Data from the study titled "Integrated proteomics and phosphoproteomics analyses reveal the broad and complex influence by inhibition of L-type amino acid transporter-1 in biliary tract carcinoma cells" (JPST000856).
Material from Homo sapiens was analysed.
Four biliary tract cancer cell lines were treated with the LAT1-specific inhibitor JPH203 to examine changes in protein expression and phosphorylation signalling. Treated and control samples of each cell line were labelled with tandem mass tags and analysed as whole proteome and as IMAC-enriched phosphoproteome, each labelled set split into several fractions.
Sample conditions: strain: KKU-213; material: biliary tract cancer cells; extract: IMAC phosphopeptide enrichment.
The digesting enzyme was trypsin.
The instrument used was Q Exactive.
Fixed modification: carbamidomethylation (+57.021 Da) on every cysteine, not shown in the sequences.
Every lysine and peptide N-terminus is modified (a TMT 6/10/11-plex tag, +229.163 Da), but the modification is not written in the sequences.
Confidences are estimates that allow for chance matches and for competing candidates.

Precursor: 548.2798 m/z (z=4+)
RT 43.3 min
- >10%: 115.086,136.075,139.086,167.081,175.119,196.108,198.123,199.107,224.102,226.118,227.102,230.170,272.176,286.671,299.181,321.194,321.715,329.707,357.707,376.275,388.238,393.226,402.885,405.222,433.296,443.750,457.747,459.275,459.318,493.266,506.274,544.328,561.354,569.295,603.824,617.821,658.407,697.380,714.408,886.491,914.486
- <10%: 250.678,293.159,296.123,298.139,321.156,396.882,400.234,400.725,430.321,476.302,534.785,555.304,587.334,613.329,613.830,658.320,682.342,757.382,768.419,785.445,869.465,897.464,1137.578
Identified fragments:
376.275,y_1 +K
433.296,y_2 +G
561.354,y_3 +Q
658.407,y_4 +P
329.707,y_4^2
714.408,b_4
357.707,b_4^2
785.445,b_5 +A
393.226,b_5^2
914.486,b_6 +E
457.747,b_6^2
506.274,b_7^2 +P
534.785,b_8^2 +G
544.328,y_3-17
321.194,y_4-17^2
697.380,b_4-17
768.419,b_5-17
897.464,b_6-17
1137.578,b_9-98
569.295,b_9-98^2
617.821,b_10-98^2
682.342,b_11-98^2
886.491,a_6
198.123,PQ-28 internal
199.107,EP-28 internal
226.118,PQ internal
227.102,EP internal
298.139,AEP internal
230.170,tag ion
Call: RVNDAEPGS[+79.9663]PEAPQGK (prob. 99%)
Mods: phosphorylation on S9 | Molecular formula: C84[13C]8H151N24[15N]2O33P | Theoretical neutral mass: 2189.0884 Da | Error: +0.8 ppm | Explained intensity: 63% | Bond coverage: 9 of 15 | Protein: ATP-dependent RNA helicase DDX51 (DDX51, Q8N8A6) | Residues the ladder does not order: R1-D4, S9-A12